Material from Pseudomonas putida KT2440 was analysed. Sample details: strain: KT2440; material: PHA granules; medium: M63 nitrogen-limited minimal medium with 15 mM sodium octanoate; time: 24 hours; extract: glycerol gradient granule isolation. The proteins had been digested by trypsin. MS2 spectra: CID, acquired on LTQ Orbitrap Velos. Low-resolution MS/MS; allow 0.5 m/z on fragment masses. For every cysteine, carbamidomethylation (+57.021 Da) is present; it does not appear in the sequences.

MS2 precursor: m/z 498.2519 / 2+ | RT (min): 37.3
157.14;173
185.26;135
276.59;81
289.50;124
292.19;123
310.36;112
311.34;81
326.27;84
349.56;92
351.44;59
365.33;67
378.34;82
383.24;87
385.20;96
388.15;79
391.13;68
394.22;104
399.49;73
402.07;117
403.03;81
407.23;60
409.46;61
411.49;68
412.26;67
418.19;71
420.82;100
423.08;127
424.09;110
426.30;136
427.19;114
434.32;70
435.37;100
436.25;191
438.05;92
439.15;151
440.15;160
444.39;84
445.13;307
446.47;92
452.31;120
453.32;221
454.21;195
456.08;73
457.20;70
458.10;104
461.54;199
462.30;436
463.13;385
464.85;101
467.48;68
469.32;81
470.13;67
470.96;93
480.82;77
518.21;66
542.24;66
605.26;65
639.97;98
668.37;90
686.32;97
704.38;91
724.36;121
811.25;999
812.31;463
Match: AISGELDYK
P(correct): 98%
Modified residues: none | Precursor error: -7.9 ppm | Cleavages seen: 4 of 8 | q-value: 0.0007 | From protein: Fatty acid oxidation complex subunit alpha (fadB, Q88L02) | Taxon: Pseudomonas putida | Observed mass: 994.489 Da | Order not shown by the fragments: A1-I2, G4-E5, L6-D7, Y8-K9
What each peak is:
157.14;173 [a2]
185.26;135 [b2]
276.59;81 [none]
289.50;124 [none]
292.19;123 [y2-H2O]
310.36;112 [y2]
311.34;81 [none]
326.27;84 [none]
349.56;92 [none]
351.44;59 [none]
365.33;67 [none]
378.34;82 [none]
383.24;87 [none]
385.20;96 [none]
388.15;79 [none]
391.13;68 [none]
394.22;104 [none]
399.49;73 [none]
402.07;117 [none]
403.03;81 [none]
407.23;60 [y3-H2O]
409.46;61 [none]
411.49;68 [none]
412.26;67 [none]
418.19;71 [none]
420.82;100 [none]
423.08;127 [none]
424.09;110 [none]
426.30;136 [none]
427.19;114 [none]
434.32;70 [none]
435.37;100 [none]
436.25;191 [none]
438.05;92 [none]
439.15;151 [none]
440.15;160 [b5-H2O]
444.39;84 [none]
445.13;307 [none]
446.47;92 [none]
452.31;120 [none]
453.32;221 [none]
454.21;195 [none]
456.08;73 [none]
457.20;70 [none]
458.10;104 [b5]
461.54;199 [none]
462.30;436 [none]
463.13;385 [none]
464.85;101 [none]
467.48;68 [none]
469.32;81 [none]
470.13;67 [none]
470.96;93 [none]
480.82;77 [none]
518.21;66 [none]
542.24;66 [none]
605.26;65 [none]
639.97;98 [none]
668.37;90 [b7-H2O]
686.32;97 [b7]
704.38;91 [none]
724.36;121 [y6]
811.25;999 [y7]
812.31;463 [y7 iso1]